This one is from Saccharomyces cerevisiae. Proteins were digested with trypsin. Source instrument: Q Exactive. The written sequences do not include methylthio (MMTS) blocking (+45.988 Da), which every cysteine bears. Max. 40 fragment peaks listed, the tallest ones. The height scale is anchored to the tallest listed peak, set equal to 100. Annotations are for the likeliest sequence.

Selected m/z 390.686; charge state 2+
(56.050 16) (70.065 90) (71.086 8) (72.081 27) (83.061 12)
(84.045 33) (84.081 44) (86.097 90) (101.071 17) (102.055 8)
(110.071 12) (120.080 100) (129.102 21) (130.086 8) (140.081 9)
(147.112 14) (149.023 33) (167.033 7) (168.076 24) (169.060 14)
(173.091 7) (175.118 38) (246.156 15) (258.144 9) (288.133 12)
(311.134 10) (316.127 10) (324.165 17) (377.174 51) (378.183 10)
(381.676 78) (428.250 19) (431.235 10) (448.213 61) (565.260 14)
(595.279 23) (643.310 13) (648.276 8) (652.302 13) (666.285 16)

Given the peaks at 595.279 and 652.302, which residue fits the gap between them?
The distance between the peaks is 57.023, which fits the residue mass of glycine (G), 57.021.

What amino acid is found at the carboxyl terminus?
Aspartate, written D.

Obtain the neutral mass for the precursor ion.
779.357 Da, from (m/z − 1.00728) × 2.

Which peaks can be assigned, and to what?
- y3+, 377.174
- y4+, 448.213
- y5+, 595.279
- y6+, 652.302
- b6++, 324.165
- b2-H2O+, 168.076
- b2-NH3+, 169.060
- b3-NH3+, 316.127
- a1+, 101.071
- p-H2O++, 381.676
- imm. Q-NH3, 84.045
- imm. F, 120.080

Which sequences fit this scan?
QGFASRD [0.99]

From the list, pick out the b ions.
b6.